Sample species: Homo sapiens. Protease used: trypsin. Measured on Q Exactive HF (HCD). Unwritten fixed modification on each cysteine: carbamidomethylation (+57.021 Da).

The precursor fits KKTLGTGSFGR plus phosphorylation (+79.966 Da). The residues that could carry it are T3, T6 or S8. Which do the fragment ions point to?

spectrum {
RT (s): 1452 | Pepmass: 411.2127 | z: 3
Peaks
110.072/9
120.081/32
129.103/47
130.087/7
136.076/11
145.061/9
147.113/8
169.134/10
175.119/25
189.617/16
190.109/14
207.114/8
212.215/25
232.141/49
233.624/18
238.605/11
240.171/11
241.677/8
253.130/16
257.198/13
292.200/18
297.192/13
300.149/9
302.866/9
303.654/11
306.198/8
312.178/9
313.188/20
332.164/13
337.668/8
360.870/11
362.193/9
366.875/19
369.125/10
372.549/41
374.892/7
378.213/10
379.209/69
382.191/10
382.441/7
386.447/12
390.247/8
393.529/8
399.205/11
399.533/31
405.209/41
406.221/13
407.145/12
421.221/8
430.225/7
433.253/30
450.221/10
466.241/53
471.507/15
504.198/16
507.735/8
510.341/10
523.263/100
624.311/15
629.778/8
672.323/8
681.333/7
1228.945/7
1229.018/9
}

The site of modification is T3; the peptide is KKT[Phospho]LGTGSFGR. The fragment evidence, y6+ at 624.311 and y7+ at 681.333, agrees with T3 but not with T6. The signal assigned to y4++ at 233.624, y4+ at 466.241 and y5+ at 523.263 is compatible with T3 and not with S8.

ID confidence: near certain
Labelled peaks: 120.081 (F immonium), 129.103 (b2++), 145.061 (internal GS), 175.119 (y1+), 190.109 (y3++), 232.141 (y2+), 233.624 (y4++), 240.171 (b2-NH3+), 253.130 (y5-H2O++), 257.198 (b2+), 303.654 (y6-H2O++), 306.198 (b6-H3PO4++), 332.164 (y7-H2O++), 379.209 (y3+), 405.209 (prec-H2O+++), 466.241 (y4+), 510.341 (b5-H3PO4+), 523.263 (y5+), 624.311 (y6+), 681.333 (y7+)